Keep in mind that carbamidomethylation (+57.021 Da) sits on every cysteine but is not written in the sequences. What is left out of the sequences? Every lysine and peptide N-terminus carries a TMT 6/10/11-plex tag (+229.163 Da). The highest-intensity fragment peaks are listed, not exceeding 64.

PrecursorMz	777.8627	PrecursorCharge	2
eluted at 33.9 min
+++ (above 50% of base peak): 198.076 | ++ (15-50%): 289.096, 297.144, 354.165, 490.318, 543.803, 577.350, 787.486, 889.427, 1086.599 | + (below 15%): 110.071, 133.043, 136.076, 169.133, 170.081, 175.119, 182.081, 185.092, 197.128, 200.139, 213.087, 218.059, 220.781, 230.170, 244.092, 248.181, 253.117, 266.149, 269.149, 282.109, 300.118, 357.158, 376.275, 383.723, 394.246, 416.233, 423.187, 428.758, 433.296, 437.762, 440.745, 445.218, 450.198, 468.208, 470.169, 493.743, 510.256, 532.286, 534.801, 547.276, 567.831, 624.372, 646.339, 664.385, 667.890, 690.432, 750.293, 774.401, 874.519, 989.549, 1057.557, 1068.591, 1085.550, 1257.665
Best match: GEMVQDPVCGAY
Certainty: strong, 90%
PTMs: only the fixed ones
Theoretical neutral mass: 1553.7057 Da
Backbone bonds with an ion: 8 of 11
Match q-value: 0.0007
Organism: Oceanidesulfovibrio marinus
Observed mass: 1553.711 Da
Peptide ends: one end was not made by the enzyme
Peak identities: 182.081 is y1; 253.117 is y2; 470.169 is y4; 416.233 is b2; 547.276 is b3; 646.339 is b4; 774.401 is b5; 889.427 is b6; 1085.550 is b8; 1057.557 is a8; 133.043 is imm C(cam); 136.076 is imm Y; 230.170 is tag ion

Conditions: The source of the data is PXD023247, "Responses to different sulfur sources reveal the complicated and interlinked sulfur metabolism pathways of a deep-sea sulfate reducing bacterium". Biological source: Oceanidesulfovibrio marinus. Recorded for this sample: run type: fraction series; strain: CS1; material: cells. The proteins had been digested by trypsin. MS instrument: Q Exactive Plus | fragmentation: HCD.